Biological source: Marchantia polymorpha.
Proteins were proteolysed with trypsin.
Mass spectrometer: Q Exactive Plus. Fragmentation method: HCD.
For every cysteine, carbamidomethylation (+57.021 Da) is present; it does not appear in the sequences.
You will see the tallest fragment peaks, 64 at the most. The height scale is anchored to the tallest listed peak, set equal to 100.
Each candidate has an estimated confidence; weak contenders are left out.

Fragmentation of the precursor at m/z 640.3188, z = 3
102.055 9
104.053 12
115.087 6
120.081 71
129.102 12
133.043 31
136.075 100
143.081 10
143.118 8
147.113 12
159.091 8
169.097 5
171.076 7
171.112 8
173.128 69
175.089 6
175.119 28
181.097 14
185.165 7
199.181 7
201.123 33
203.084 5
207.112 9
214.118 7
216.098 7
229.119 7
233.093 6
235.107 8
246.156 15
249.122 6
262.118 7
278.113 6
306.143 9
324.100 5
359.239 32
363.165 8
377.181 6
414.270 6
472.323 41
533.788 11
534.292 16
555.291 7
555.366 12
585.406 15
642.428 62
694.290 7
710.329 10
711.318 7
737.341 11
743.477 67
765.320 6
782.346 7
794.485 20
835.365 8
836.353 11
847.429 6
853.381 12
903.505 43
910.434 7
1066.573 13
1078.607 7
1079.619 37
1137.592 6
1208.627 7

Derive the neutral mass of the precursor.
The value is 1917.935 Da, the product of (m/z − 1.00728) and 3.

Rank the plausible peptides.
1. GGFTNYAAAYCTGLLLAR	99%

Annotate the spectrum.
imm(Y) at 136.08 | imm(F) at 120.08 | y_7+ at 743.48 | y_6+ at 642.43 | y_8+ at 903.51 | y_4+ at 472.32 | y_3+ at 359.24 | imm(C(cam)) at 133.04 | y_1+ at 175.12 | y_5+ at 585.41 | y_2+ at 246.16 | y_9+ at 1066.57 | b_9+ at 853.38 | y_9++ at 533.79 | b_9-NH3+ at 836.35 | AA internal at 143.08 | GFT internal at 306.14 | YA-CO internal at 207.11 | GL-CO internal at 143.12 | GL internal at 171.11 | b_4+ at 363.17 | b_9-H2O+ at 835.37 | YA internal at 235.11 | TN internal at 216.10 | b_3+ at 262.12 | AAA internal at 214.12 | b_8+ at 782.35 | YAAA internal at 377.18 | FT internal at 249.12 | AA-CO internal at 115.09 | b_8-NH3+ at 765.32 | NY internal at 278.11 | YC internal at 324.10

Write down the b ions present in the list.
b3, b4, b8 and b9.

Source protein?
Large ribosomal subunit protein uL18 C-terminal eukaryotes domain-containing protein (AXG93_406s1560, A0A176VBC0), residues 114 to 131; the same sequence is also encoded elsewhere (other genes: 1).

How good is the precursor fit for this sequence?
With a calculated m/z of 640.3208, the error comes to -3.2 ppm.